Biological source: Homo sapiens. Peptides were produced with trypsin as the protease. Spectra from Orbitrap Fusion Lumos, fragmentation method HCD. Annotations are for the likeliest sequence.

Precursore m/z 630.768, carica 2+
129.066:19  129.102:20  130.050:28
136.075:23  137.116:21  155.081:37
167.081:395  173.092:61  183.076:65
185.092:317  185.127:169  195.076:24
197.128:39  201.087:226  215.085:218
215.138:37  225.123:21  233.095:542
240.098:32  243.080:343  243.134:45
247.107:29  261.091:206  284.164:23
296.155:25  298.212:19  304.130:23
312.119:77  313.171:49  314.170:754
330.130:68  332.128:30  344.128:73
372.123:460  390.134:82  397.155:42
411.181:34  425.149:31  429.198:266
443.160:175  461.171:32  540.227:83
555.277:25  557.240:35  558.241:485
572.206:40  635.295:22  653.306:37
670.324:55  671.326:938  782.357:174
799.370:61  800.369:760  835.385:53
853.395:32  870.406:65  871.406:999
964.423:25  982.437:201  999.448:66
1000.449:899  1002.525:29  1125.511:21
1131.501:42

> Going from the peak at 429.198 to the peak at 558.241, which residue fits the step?
The peaks are 129.043 apart, matching glutamate (E) with residue mass 129.043.

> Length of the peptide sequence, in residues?
It has 10 residues.

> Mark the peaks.
185.127 y1
314.170 y2
429.198 y3
558.241 y4
671.326 y5
800.369 y6
871.406 y7
1000.449 y8
261.091 b2
390.134 b3
461.171 b4
540.227 y4-18
782.357 y6-18
853.395 y7-18
982.437 y8-18
557.240 y9-18(2+)
243.080 b2-18
372.123 b3-18
443.160 b4-18
572.206 b5-18
233.095 a2
173.092 int. EA-28
183.076 int. EA-18
201.087 int. EA
215.138 int. EL-28
225.123 int. EL-18
243.134 int. EL
312.119 int. EAE-18
330.130 int. EAE
332.128 int. MEA

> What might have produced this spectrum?
EMEAELEDER(+10.01) (99%)

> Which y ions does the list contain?
y1, y2, y3, y4, y5, y6, y7 and y8.

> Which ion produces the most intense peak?
The peak at m/z 871.406 is y7: the last 7 residues (AELEDER), charge 1+.

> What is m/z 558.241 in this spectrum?
The peak at m/z 558.241 is y4: the last 4 residues (EDER), charge 1+.